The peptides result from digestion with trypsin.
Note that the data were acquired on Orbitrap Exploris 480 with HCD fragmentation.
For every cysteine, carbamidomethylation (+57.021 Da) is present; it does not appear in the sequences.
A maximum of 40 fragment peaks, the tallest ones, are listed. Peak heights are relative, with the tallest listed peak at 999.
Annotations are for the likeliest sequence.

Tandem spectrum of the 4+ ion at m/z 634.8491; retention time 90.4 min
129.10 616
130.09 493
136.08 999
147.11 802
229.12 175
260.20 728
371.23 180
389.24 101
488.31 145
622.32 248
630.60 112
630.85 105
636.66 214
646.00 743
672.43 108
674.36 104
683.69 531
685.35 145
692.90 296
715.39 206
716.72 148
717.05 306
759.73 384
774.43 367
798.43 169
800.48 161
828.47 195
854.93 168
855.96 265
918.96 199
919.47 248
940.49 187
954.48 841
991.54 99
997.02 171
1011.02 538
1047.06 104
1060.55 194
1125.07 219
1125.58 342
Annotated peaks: 147.11 -> y1 +K | 260.20 -> y2 +L | 389.24 -> y3 +E | 488.31 -> y4 +V | 672.43 -> y6 +AI | 800.48 -> y7 +Q | 692.90 -> y12(2+) | 774.43 -> y13(2+) +Y | 855.96 -> y14(2+) +Y | 622.32 -> b15(3+) | 646.00 -> b16(3+) +A | 683.69 -> b17(3+) +I | 716.72 -> b18(3+) +V | 759.73 -> b19(3+) +E | 129.10 -> y1-H2O | 130.09 -> y1-NH3 | 371.23 -> y3-H2O | 630.60 -> precursor-NH3(4+) | 229.12 -> VE internal | 136.08 -> immonium Y | 630.85 -> precursor-NH3(4+) 13C | 717.05 -> b18(3+) 13C
Match: M[Oxidation]VRT[Dehydrated]INLYYNNRTVQAIVELK
Match confidence: 0.80
Lower-ranked matches: none of these (prob. 0.20)